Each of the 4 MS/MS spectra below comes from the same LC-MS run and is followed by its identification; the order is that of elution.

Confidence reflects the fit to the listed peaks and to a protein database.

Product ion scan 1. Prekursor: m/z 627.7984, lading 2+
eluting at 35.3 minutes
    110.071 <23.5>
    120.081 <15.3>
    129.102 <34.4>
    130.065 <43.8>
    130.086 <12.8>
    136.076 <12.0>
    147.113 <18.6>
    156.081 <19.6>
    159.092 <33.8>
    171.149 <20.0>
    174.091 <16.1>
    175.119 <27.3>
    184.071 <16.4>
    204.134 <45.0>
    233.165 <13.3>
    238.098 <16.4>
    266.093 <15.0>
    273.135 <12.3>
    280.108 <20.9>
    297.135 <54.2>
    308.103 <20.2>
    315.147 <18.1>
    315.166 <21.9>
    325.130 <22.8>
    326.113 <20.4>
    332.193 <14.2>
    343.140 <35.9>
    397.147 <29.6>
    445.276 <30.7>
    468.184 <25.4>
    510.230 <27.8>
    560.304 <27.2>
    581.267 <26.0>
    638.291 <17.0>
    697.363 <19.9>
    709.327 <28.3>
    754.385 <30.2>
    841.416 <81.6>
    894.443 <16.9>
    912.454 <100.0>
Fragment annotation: 110.071 -> H immonium; 129.102 -> y1-18; 130.086 -> y1-17; 147.113 -> y1; 159.092 -> W immonium; 204.134 -> y2; 315.147 -> a2; 315.166 -> y3-17; 325.130 -> b2-18; 326.113 -> b2-17; 332.193 -> y3; 343.140 -> b2; 397.147 -> b3-17; 445.276 -> y4; 560.304 -> y5; 697.363 -> y6; 754.385 -> y7; 841.416 -> y8; 894.443 -> y9-18; 912.454 -> y9
Interpretation: (+42.01)-NWASGHDLQGK [secure]
Matched intensity: 59%

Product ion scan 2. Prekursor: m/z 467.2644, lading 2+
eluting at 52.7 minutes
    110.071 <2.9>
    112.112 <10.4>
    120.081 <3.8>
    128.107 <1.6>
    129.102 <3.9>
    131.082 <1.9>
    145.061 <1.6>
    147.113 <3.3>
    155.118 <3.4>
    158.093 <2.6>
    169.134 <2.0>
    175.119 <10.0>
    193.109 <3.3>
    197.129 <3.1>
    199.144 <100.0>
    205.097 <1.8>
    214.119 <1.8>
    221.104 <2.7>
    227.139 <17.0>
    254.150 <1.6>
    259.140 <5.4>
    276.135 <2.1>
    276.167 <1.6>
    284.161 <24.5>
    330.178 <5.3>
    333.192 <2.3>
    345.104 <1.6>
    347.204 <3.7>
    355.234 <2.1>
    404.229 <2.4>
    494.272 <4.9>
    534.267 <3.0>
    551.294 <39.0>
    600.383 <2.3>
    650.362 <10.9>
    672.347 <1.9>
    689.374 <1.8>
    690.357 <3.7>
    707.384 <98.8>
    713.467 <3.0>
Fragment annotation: 120.081 -> F immonium; 158.093 -> y1-17; 175.119 -> y1; 199.144 -> a2; 205.097 -> int(GF); 214.119 -> int(GVG); 227.139 -> b2; 259.140 -> y2-17; 276.135 -> int(GFA); 276.167 -> y2; 284.161 -> b3; 330.178 -> y3-17; 347.204 -> y3; 494.272 -> y4; 534.267 -> y5-17; 551.294 -> y5; 650.362 -> y6; 689.374 -> y7-18; 690.357 -> y7-17; 707.384 -> y7
Interpretation: (+42.01)-ALGVGFATR [secure]
Matched intensity: 86%

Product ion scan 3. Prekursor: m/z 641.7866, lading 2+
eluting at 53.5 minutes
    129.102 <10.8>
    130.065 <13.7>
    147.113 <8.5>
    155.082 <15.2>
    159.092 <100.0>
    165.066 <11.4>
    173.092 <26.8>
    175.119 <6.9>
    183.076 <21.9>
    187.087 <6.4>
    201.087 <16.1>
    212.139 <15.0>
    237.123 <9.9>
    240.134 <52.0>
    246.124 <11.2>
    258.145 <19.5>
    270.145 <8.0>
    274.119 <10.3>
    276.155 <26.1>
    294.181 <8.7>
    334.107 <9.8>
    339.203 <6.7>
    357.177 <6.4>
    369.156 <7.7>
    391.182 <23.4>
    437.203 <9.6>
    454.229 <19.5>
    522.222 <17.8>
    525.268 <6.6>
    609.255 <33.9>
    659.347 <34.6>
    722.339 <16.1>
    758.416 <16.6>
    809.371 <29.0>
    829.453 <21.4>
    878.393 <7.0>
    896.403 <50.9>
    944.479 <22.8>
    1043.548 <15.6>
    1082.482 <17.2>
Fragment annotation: 129.102 -> y1-18; 147.113 -> y1; 159.092 -> W immonium; 173.092 -> a2; 183.076 -> b2-18; 201.087 -> b2; 246.124 -> int(SW-28); 258.145 -> y2-18; 274.119 -> int(SW); 276.155 -> y2; 334.107 -> int(SMD); 369.156 -> b3-18; 391.182 -> y3; 522.222 -> y4; 609.255 -> y5; 722.339 -> y6; 809.371 -> y7; 878.393 -> y8-18; 896.403 -> y8; 1082.482 -> y9
Interpretation: (+42.01)-ASWSSLSMDEK [secure]
Matched intensity: 60%

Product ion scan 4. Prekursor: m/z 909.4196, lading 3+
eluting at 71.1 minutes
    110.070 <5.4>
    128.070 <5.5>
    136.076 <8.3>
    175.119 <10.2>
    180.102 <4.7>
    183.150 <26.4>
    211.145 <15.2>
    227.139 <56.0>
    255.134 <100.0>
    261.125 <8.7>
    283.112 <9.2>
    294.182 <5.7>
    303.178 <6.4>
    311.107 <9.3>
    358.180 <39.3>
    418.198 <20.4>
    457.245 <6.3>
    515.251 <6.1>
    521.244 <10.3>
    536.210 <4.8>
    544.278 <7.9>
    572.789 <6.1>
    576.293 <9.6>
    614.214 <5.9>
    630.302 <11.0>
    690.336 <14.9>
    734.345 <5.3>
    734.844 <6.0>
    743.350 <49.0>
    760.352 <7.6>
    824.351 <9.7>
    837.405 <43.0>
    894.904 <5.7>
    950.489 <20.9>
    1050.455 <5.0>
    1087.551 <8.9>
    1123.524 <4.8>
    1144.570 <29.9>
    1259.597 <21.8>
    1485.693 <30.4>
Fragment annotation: 110.070 -> H immonium; 136.076 -> Y immonium; 175.119 -> y1; 303.178 -> y2; 544.278 -> y8(2+); 572.789 -> y9(2+); 576.293 -> y4; 690.336 -> y5; 734.345 -> y12-17(2+); 734.844 -> y12-17(2+) M+1; 837.405 -> y6; 950.489 -> y7; 1087.551 -> y8; 1144.570 -> y9
Interpretation: (+43.01)-VEYPIMYSTDPENGHIFNC(+57.02)IQR [probable]
Matched intensity: 28%

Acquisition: The sample comes from Homo sapiens. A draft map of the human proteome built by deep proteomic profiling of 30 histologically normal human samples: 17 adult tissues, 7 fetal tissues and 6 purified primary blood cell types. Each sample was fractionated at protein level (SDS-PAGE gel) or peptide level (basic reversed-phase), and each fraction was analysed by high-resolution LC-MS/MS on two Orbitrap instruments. The enzyme used for digestion was trypsin. Fragmentation method: HCD.